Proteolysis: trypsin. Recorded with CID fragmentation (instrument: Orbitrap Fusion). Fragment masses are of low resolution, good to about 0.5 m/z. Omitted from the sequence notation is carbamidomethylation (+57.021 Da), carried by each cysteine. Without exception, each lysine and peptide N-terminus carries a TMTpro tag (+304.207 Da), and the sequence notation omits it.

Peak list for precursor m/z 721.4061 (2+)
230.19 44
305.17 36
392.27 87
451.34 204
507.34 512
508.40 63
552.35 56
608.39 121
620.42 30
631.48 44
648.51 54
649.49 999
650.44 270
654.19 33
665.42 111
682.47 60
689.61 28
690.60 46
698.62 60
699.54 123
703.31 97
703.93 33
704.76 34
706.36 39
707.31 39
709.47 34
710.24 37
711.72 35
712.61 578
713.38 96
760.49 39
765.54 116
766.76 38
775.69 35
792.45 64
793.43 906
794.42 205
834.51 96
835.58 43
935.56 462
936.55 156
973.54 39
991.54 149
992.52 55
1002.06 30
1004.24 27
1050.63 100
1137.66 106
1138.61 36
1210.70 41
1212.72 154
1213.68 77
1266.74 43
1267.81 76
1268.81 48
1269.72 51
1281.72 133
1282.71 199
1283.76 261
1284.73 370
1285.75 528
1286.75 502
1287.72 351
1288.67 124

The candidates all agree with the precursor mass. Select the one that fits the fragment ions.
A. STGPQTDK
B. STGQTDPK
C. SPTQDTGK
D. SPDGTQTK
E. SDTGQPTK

Option E. Count the b and y ions that match: 5 for A, 4 for B, 5 for C, 5 for D and 12 for E.

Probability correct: 0.99
Peak assignments:
- 451.34: y1
- 552.35: y2
- 649.49: y3
- 834.51: y5
- 935.56: y6
- 1050.63: y7
- 392.27: b1
- 507.34: b2
- 608.39: b3
- 665.42: b4
- 793.43: b5
- 991.54: b7
- 631.48: y3-H2O
- 760.49: y4-NH3
- 973.54: b7-H2O
- 712.61: prec-H2O^2
- 508.40: b2 iso1
- 650.44: y3 iso1
- 794.42: b5 iso1
- 835.58: y5 iso1
- 936.55: y6 iso1
- 992.52: b7 iso1